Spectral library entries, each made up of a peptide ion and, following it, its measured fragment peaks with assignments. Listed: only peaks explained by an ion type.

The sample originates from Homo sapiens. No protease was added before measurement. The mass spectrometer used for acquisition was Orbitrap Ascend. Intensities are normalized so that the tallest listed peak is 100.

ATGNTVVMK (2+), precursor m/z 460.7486
129.102[69] y1-H2O
130.086[23] y1-NH3
145.097[17] a2
147.113[21] y1
155.082[4] b2-H2O
173.092[8] b2
278.153[14] y2
315.167[4] internal-NTV
372.188[5] internal-GNTV
377.223[10] y3
476.292[6] y4
577.336[6] y5
691.382[11] y6
731.383[6] y7-NH3
748.405[100] y7
849.450[18] y8
Certainty: near certain

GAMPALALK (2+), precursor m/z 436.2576
129.102[17] y1-H2O
130.086[3] y1-NH3
147.113[5] y1
256.166[4] internal-ALA
260.197[4] y2
282.181[11] internal-PAL
331.234[4] y3
353.219[13] internal-PALA
444.320[4] y4
466.302[6] internal-PALAL
515.356[6] y5
612.408[100] y6
743.450[14] y7
Certainty: near certain

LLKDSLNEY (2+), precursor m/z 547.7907
136.076[65] imm(Y)
182.081[56] y1
199.181[70] a2
227.176[14] b2
293.113[53] y2-H2O
392.733[6] b7^2+
407.157[7] y3-H2O
444.245[8] internal-LKDS
457.252[7] b8^2+
470.297[9] b4
557.330[7] b5
652.406[9] b6-H2O
670.413[19] b6
767.432[7] b7-NH3
784.461[32] b7
850.392[8] y7-H2O
851.382[33] y7-NH3
868.406[100] y7
896.476[10] b8-NH3
913.499[40] b8
964.472[24] y8-NH3
981.491[31] y8
Certainty: near certain

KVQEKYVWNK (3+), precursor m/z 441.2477
129.102[100] y1-H2O
130.086[21] y1-NH3
136.076[41] imm(Y)
147.113[11] y1
159.092[25] imm(W)
211.145[8] b2-NH3
244.130[7] y2-NH3
261.156[29] y2
339.204[12] b3-NH3
447.235[58] y3
468.247[8] b4-NH3
485.274[10] b4
546.304[48] y4
588.811[12] y9-NH3^2+
613.369[13] b5
709.368[41] y5
758.423[14] b6-H2O
776.430[13] b6
837.470[9] y6
966.503[15] y7
1193.634[69] y9
1321.728[75] precursor
Certainty: near certain

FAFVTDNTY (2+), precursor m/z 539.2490
120.081[100] imm(F)
136.076[46] imm(Y)
182.081[62] y1
191.118[70] a2
216.098[9] internal-NT
217.083[3] internal-TD
219.113[37] b2
219.149[19] internal-FV-CO
247.144[6] internal-FV
265.119[8] y2-H2O
283.129[18] y2
313.115[5] internal-TDN-H2O
318.182[4] internal-AFV
330.182[4] internal-FVT-H2O
331.125[12] internal-TDN
348.192[4] internal-FVT
366.182[33] b3
379.162[11] y3-H2O
380.144[8] y3-NH3
430.194[4] internal-VTDN
432.174[11] internal-TDNT
437.255[8] a4
463.219[5] internal-FVTD
465.250[9] b4
494.188[6] y4-H2O
495.174[6] y4-NH3
548.287[3] b5-H2O
566.297[5] b5
595.237[20] y5-H2O
596.222[16] y5-NH3
681.328[6] b6
694.304[8] y6-H2O
695.294[7] y6-NH3
778.343[4] b7-NH3
795.366[9] b7
841.374[18] y7-H2O
878.408[4] b8-H2O
879.394[8] b8-NH3
896.414[5] b8
912.414[5] y8-H2O
Certainty: near certain